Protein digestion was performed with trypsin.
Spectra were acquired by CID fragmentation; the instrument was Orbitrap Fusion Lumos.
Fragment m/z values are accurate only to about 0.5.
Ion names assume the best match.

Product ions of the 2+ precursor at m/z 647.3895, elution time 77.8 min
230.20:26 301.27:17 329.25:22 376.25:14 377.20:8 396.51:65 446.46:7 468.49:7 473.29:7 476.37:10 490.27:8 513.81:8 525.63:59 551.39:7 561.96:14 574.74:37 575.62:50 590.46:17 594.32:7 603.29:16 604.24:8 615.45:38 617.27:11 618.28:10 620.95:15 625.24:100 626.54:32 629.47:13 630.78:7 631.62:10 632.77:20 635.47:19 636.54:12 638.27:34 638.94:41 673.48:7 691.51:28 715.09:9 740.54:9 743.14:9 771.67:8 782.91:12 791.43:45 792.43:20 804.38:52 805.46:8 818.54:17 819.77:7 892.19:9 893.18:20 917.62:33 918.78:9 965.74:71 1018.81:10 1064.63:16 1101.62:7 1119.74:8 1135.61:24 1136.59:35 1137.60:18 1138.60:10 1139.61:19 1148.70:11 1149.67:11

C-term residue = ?
Residue: arginine (R).

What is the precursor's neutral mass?
By the relation M = (m/z − 1.00728) × 2, M is 1292.764 Da.

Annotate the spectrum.
965.74 y8, 804.38 b5, 638.27 parent-H2O 2+, 917.62 b6, 691.51 b4, 329.25 b1, 301.27 a1, 590.46 b3, 818.54 y7, 603.29 y5, 1018.81 b7, 476.37 b2, 918.78 b6 M+1, 805.46 b5 M+1, 1119.74 b8, 490.27 y4, 604.24 y5 M+1, 1101.62 b8-H2O, 473.29 y4-NH3, 673.48 b4-H2O

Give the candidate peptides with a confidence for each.
[TMT6plex]-VFNTILTTR
ID confidence: very strong, 99%

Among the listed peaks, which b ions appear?
b1, b2, b3, b4, b5, b6, b7 and b8.